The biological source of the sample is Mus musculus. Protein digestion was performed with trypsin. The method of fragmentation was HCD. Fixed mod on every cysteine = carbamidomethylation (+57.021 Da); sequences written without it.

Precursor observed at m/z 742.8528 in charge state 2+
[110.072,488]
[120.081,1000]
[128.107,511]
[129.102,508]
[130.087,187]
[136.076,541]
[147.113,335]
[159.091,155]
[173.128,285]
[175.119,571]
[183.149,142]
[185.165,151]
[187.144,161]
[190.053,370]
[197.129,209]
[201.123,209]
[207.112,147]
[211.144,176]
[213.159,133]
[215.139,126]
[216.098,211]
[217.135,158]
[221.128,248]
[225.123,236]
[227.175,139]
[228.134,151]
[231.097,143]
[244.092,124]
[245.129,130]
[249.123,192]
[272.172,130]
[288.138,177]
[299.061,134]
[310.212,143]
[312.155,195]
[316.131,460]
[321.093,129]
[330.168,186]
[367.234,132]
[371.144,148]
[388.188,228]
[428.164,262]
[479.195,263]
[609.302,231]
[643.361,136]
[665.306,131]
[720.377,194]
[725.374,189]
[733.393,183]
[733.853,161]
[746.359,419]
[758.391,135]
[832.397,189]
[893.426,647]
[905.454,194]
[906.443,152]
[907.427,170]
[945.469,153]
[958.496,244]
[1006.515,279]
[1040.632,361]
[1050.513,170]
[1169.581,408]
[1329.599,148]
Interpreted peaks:
- 110.072: imm(H)
- 120.081: imm(F)
- 128.107: a1
- 136.076: imm(Y)
- 175.119: y1
- 221.128: internal TF-CO
- 231.097: internal ET
- 249.123: internal TF
- 288.138: a2
- 316.131: b2
- 479.195: b3
- 609.302: y5
- 665.306: y10^2+
- 733.853: precursor-H2O^2+
- 746.359: y6
- 893.426: y7
- 1006.515: y8
- 1169.581: y9
- 1329.599: y10
Proposed peptide: [Acetyl]-ICYIFHETFGR, 75%
Precursor neutral mass: 1483.691 Da